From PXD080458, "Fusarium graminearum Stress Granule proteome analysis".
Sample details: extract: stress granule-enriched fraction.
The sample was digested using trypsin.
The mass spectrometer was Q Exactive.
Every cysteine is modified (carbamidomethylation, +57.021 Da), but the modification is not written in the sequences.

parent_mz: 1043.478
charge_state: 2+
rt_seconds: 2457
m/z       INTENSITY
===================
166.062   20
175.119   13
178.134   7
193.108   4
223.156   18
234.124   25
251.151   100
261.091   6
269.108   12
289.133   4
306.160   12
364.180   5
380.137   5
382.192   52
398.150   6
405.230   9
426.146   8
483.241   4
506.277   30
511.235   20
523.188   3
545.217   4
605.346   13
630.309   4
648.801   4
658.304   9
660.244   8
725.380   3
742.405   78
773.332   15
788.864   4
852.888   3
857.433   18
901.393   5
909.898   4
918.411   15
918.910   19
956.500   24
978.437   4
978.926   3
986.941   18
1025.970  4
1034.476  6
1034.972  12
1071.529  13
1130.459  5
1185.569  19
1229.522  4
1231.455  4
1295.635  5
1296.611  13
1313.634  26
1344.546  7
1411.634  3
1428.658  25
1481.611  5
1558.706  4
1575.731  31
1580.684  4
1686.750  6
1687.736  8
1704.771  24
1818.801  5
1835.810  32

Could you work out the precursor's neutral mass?
2084.941 Da, where the mass equals 2 times (m/z − 1.00728).

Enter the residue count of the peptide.
Residue count: 17.

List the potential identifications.
1. LHMEFDQNDVDHVTVMR - 99%

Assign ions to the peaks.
[(175.119, "y1"), (306.160, "y2"), (405.230, "y3"), (506.277, "y4"), (605.346, "y5"), (742.405, "y6"), (857.433, "y7"), (956.500, "y8"), (1071.529, "y9"), (1185.569, "y10"), (1313.634, "y11"), (1428.658, "y12"), (1575.731, "y13"), (1704.771, "y14"), (852.888, "y14(2+)"), (1835.810, "y15"), (918.411, "y15(2+)"), (986.941, "y16(2+)"), (251.151, "b2"), (382.192, "b3"), (511.235, "b4"), (658.304, "b5"), (773.332, "b6"), (901.393, "b7"), (1130.459, "b9"), (1229.522, "b10"), (1344.546, "b11"), (1481.611, "b12"), (1580.684, "b13"), (289.133, "y2-NH3"), (725.380, "y6-NH3"), (1296.611, "y11-NH3"), (648.801, "y11-NH3(2+)"), (1411.634, "y12-NH3"), (1558.706, "y13-NH3"), (1686.750, "y14-H2O"), (1687.736, "y14-NH3"), (909.898, "y15-NH3(2+)"), (364.180, "b3-H2O"), (223.156, "a2"), (483.241, "a4"), (630.309, "a5"), (1034.476, "precursor-H2O(2+)"), (1034.972, "precursor-NH3(2+)"), (261.091, "int ME"), (269.108, "int HM"), (380.137, "int HME-H2O"), (398.150, "int HME"), (523.188, "int MEFD"), (545.217, "int HMEF"), (918.910, "y15(2+) isotope")]

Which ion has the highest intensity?
m/z 251.151, ion b2, the first 2 residues (LH), charge 1+.

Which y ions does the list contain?
y1, y2, y3, y4, y5, y6, y7, y8, y9, y10, y11, y12, y13, y14, y15 and y16.

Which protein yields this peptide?
Uncharacterized protein (MDCFG202_LOCUS369303, A0A8H3JNX3, Gibberella zeae), residues 273 to 289; the same sequence is also encoded elsewhere (other genes: 1).

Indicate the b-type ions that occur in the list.
b2, b3, b4, b5, b6, b7, b9, b10, b11, b12 and b13.